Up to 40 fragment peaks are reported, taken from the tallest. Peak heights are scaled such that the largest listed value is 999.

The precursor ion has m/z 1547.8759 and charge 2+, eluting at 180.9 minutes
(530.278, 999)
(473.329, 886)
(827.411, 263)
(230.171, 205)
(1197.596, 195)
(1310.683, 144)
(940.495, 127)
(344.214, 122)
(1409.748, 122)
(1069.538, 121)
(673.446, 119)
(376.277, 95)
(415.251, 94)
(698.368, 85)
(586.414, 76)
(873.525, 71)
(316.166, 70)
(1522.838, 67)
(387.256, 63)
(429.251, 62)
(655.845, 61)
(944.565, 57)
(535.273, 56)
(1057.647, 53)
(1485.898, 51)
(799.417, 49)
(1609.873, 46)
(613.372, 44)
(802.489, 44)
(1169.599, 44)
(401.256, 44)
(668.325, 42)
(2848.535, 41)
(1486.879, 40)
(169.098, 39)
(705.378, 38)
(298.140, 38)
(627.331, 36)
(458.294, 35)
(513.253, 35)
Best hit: [TMT6plex]-NADPAELEQIVLSPAFILAAESLPK[TMT6plex] (high, 99%)
Formula: C136[13C]8H234N30[15N]2O42
Monoisotopic mass: 3093.7367 Da
Explained intensity: 94%
Backbone bonds with an ion: 21 of 24
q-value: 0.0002
Protein: Collagen alpha-3(VI) chain (COL6A3, P12111)
Protein positions: 977-1001
Taxon: Homo sapiens
Measured neutral mass: 3093.737 Da
Peak annotations:
169.098  internal-PA
230.171  intact tag
298.140  internal-PAE
316.166  internal-PAF
344.214  b1
376.277  y1
387.256  a2
415.251  b2
429.251  internal-PAFI
473.329  y2
513.253  b3-NH3
530.278  b3
586.414  y3
613.372  internal-PAFILA
627.331  b4
668.325  internal-PAELEQ
673.446  y4
698.368  b5
799.417  a6
802.489  y5
827.411  b6
873.525  y6
940.495  b7
944.565  y7
1057.647  y8
1069.538  b8
1169.599  a9
1197.596  b9
1310.683  b10
1409.748  b11
1485.898  y12
1522.838  b12
1609.873  b13

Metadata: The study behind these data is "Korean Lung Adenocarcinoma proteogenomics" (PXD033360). Sample origin: Homo sapiens. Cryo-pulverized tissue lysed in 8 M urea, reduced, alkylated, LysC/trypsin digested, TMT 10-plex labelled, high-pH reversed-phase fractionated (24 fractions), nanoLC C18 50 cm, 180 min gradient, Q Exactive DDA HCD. Sample conditions: material: lung tissue; clinical group: never-smoker lung adenocarcinoma without EGFR or ALK alteration; extract: tryptic peptides, high-pH reversed-phase fraction, global proteome; fraction: 1. The proteins had been digested by trypsin. Which instrument and fragmentation? Q Exactive and HCD.